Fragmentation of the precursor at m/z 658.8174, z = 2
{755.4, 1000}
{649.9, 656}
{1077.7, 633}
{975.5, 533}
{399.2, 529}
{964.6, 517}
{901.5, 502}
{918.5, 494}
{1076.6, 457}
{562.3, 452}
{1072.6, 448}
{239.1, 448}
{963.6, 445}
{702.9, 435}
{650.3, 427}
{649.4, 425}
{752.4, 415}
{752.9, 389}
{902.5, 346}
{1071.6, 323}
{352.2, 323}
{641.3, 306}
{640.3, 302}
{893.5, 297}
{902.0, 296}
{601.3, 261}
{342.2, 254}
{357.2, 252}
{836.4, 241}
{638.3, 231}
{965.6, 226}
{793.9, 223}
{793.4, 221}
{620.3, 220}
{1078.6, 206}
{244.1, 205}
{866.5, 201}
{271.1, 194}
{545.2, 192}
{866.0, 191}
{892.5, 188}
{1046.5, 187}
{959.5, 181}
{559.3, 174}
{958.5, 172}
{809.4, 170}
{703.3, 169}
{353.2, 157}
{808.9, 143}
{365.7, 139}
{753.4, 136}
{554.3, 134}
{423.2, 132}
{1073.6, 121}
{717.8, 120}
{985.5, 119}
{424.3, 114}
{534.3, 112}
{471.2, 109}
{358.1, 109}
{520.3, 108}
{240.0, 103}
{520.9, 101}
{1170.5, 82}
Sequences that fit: {"(+43.01)-GVAAGYPYYNAK": "80%"}
Measured neutral mass: 1315.620 Da
Identified fragments: b3 271.1, b4 342.2, b5 399.2, a6 534.3, y10^2 559.3, b6 562.3, y5-H2O 640.3, b7-H2O or y5-NH3 641.3, precursor-H2O^2 649.9, y6 755.4, y7 918.5, y8-NH3 958.5, y8 975.5, b9 985.5, y9 1046.5, b11 1170.5

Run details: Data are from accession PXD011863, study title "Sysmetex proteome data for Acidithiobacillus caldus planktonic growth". Taxon: Acidithiobacillus caldus. Sample conditions: material: planktonic cells. The protein sample was treated with trypsin for digestion. Instrument | LTQ Orbitrap Elite. Fragments were measured at unit resolution, so match them within 0.5 m/z.